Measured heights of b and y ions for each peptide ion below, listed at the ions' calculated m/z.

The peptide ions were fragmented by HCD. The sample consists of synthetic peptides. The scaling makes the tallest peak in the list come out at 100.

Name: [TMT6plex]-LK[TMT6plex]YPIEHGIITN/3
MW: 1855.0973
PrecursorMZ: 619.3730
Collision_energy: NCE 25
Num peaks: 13
133.061 19 y1
234.108 64 y2
347.193 21 y3
432.291 11 b3++
517.298 2 y5
537.360 6 b5++
601.881 28 b6++
654.357 4 y6
670.411 43 b7++
698.921 47 b8++
755.463 100 b9++
812.005 72 b10++
862.529 4 b11++

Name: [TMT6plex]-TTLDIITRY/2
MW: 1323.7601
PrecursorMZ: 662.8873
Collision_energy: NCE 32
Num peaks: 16
182.081 2 y1
331.218 10 b1
338.182 2 y2
432.266 5 b2
439.230 3 y3
545.350 4 b3
552.314 3 y4
572.350 26 b8++
660.377 100 b4
665.398 76 y5
773.461 34 b5
780.425 6 y6
886.545 20 b6
893.509 5 y7
987.592 6 b7
994.557 15 y8

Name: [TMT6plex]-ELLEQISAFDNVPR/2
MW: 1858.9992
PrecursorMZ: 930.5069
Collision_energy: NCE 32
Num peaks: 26
175.119 20 y1
272.172 21 y2
359.213 52 b1
371.240 6 y3
472.297 42 b2
485.283 100 y4
585.381 42 b3
600.310 7 y5
714.424 45 b4
747.378 9 y6
818.416 10 y7
842.482 50 b5
905.448 41 y8
955.566 36 b6
1018.532 17 y9
1042.598 17 b7
1113.635 11 b8
1146.590 28 y10
1260.704 11 b9
1275.633 33 y11
1375.731 40 b10
1388.717 36 y12
1489.774 11 b11
1501.801 27 y13
1588.842 11 b12
1685.895 6 b13

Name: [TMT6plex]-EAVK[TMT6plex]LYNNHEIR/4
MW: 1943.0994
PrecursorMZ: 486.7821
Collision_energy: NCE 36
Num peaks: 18
175.119 52 y1
277.656 18 y4++
288.203 41 y2
334.677 6 y5++
359.213 9 b1
417.246 42 y3
430.250 20 b2
443.792 100 b4++
500.334 56 b5++
529.318 18 b3
554.305 22 y4
581.865 30 b6++
590.670 4 b11+++
638.887 36 b7++
668.347 13 y5
695.908 35 b8++
782.390 12 y6
945.454 4 y7

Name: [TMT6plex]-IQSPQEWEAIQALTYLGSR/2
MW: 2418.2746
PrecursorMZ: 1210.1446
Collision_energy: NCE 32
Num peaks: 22
175.119 19 y1
319.172 22 y3
343.254 88 b1
432.257 16 y4
471.313 96 b2
558.345 100 b3
595.320 17 y5
696.367 22 y6
783.456 16 b5
809.452 11 y7
880.489 17 y8
912.499 32 b6
1008.547 29 y9
1098.578 13 b7
1121.631 17 y10
1192.668 40 y11
1227.621 15 b8
1298.658 13 b9
1321.711 9 y12
1411.742 17 b10
1507.790 17 y13
1861.944 8 y16

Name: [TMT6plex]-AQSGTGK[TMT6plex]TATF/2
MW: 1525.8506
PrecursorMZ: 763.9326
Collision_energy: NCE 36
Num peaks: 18
166.086 7 y1
267.134 8 y2
301.207 100 b1
429.266 76 b2
516.298 39 b3
544.827 64 b7++
595.351 70 b8++
630.869 95 b9++
674.367 32 b5
681.393 69 b10++
731.389 23 b6
796.477 16 y5
853.498 39 y6
954.546 21 y7
1011.567 45 y8
1088.646 9 b7
1098.599 59 y9
1226.658 41 y10

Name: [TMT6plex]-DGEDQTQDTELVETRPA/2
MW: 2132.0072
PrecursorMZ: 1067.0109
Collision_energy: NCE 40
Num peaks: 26
187.108 50 y2
343.209 10 y3
345.197 53 b1
402.219 17 b2
444.257 65 y4
531.261 31 b3
573.299 10 y5
646.288 100 b4
672.367 7 y6
774.347 30 b5
785.452 20 y7
875.394 17 b6
914.494 5 y8
973.961 2 b15++
1003.453 10 b7
1015.542 36 y9
1118.480 20 b8
1130.569 5 y10
1219.528 4 b9
1258.627 4 y11
1348.570 12 b10
1359.675 5 y12
1461.654 3 b11
1487.734 7 y13
1602.761 2 y14
1788.825 3 y16

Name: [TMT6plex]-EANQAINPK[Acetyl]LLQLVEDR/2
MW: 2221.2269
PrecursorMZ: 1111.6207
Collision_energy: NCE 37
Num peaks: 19
175.119 100 y1
290.146 38 y2
359.213 82 b1
419.188 12 y3
430.250 40 b2
518.257 14 y4
544.293 46 b3
631.341 10 y5
672.351 68 b4
743.389 87 b5
759.400 9 y6
856.473 47 b6
872.484 14 y7
970.516 50 b7
985.568 11 y8
1237.674 6 b9
1252.726 20 y10
1350.758 11 b10
1366.769 7 y11

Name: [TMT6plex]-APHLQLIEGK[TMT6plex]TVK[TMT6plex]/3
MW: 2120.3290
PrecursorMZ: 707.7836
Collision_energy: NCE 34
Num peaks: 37
268.163 28 b3++
301.207 100 b1
324.705 13 b4++
376.276 53 y1
388.734 35 b5++
398.260 14 b2
445.276 10 b6++
467.328 5 y4++
475.344 19 y2
495.839 30 y5++
501.819 1 b7++
535.319 51 b3
560.361 14 y6++
566.340 1 b8++
576.392 26 y3
616.903 19 y7++
648.403 26 b4
673.445 20 y8++
737.474 30 y9++
773.479 6 b10++
776.462 27 b5
794.016 31 y10++
824.003 5 b11++
862.545 11 y11++
873.538 3 b12++
889.546 18 b6
911.072 31 y12++
933.650 5 y4
990.671 28 y5
1002.630 10 b7
1119.714 27 y6
1131.672 8 b8
1232.798 19 y7
1345.882 13 y8
1473.940 10 y9
1587.025 6 y10
1646.999 2 b11

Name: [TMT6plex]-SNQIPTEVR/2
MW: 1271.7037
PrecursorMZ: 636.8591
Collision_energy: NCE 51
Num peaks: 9
175.119 100 y1
274.187 72 y2
317.202 33 b1
431.245 59 b2
504.278 2 y4
559.304 77 b3
601.330 11 y5
672.388 9 b4
714.414 2 y6

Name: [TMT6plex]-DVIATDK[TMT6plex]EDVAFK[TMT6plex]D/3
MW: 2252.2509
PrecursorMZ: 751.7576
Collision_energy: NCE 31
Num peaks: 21
345.197 15 b1
444.266 16 b2
491.303 8 y2
557.350 10 b3
601.363 8 b7++
628.387 8 b4
638.371 11 y3
665.885 15 b8++
705.406 77 y8++
709.408 14 y4
723.398 100 b9++
729.434 8 b5
762.919 6 y9++
772.932 16 b10++
808.477 44 y5
813.443 11 y10++
844.461 28 b6
848.962 15 y11++
881.985 4 b12++
905.504 12 y12++
955.038 13 y13++

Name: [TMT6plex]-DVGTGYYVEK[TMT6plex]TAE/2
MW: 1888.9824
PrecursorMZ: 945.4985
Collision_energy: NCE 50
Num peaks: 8
345.197 100 b1
444.266 14 b2
501.287 14 b3
602.335 8 b4
659.356 15 b5
677.403 1 y4
822.419 7 b6
985.483 2 b7

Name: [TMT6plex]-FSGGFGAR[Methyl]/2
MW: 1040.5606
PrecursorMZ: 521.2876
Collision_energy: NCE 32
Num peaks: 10
189.135 100 y1
260.172 2 y2
317.193 3 y3
377.239 31 b1
464.262 14 y4
578.305 28 y6
665.337 25 y7
725.382 8 b5
782.403 19 b6
853.441 11 b7